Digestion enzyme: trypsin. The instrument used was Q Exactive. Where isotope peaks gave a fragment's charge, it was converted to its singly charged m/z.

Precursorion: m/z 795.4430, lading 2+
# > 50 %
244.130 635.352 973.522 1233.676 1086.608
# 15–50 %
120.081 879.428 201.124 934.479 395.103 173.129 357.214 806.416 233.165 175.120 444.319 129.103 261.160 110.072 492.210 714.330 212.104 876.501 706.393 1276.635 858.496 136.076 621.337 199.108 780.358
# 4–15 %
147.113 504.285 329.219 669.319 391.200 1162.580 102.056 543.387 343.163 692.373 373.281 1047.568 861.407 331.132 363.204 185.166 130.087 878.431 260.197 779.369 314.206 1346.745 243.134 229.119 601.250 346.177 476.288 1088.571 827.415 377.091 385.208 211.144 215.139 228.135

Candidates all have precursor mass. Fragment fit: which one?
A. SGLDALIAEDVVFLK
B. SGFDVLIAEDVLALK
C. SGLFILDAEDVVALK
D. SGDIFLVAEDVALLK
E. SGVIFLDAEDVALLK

Option E: SGVIFLDAEDVALLK. How many b and y ions match? 2 for A, 5 for B, 2 for C, 6 for D and 12 for E.

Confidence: confident, 99%
Annotation: b3 (244.130), y9 (973.522), y11 (1233.676), y10 (1086.608), Imm-F (120.081), b4 (357.214), y4 (444.319), y1-H2O (129.103), y8 (858.496), y1 (147.113), b5 (504.285), a4 (329.219), Imm-E (102.056), y5 (543.387), y3 (373.281), y1-NH3 (130.087), y2 (260.197), a5 (476.288)